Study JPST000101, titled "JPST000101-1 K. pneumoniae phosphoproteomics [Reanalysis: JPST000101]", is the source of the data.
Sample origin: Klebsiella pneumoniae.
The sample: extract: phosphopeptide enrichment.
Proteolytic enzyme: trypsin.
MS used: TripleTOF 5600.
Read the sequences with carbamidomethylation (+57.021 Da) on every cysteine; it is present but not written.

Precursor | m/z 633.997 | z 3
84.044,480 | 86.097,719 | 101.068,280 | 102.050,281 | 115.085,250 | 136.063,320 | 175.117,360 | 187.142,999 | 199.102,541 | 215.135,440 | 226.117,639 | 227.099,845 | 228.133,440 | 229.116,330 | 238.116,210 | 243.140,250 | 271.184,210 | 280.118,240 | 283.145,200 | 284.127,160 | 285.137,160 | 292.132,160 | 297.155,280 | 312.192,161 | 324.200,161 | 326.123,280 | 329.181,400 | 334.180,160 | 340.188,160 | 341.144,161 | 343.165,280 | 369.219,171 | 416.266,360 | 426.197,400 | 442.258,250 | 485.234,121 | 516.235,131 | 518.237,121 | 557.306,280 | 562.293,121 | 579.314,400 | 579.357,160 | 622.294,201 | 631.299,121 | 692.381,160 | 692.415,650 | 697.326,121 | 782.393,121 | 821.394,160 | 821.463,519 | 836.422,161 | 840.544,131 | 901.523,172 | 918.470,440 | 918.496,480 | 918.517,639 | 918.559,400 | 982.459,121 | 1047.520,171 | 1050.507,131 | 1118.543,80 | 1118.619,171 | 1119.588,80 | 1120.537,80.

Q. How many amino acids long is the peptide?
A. It has 17 residues.

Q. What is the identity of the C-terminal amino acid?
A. Arginine, symbol R.

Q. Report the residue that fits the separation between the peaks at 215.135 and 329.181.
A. Peak-to-peak difference 114.046; matches asparagine (N), residue mass 114.043.

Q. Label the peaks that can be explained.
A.
175.117 → y1 +R
416.266 → y4 +GAI
579.314 → y5 +Y
692.415 → y6 +I
821.463 → y7 +E
918.496 → y8 +P
1047.520 → y9 +E
215.135 → b2 +TI
329.181 → b3 +N
442.258 → b4 +L
782.393 → b7 +DPQ
982.459 → b9 +AE
562.293 → y5-NH3
836.422 → b8-NH3
187.142 → a2
297.155 → int. PQA
341.144 → int. DPQ
426.197 → int. PQAE
631.299 → int. PEIYGA
84.044 → imm(E-H2O)
86.097 → imm(L/I)

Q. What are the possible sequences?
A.
1. TINLDPQAEPEIYGAIR: very high, 99%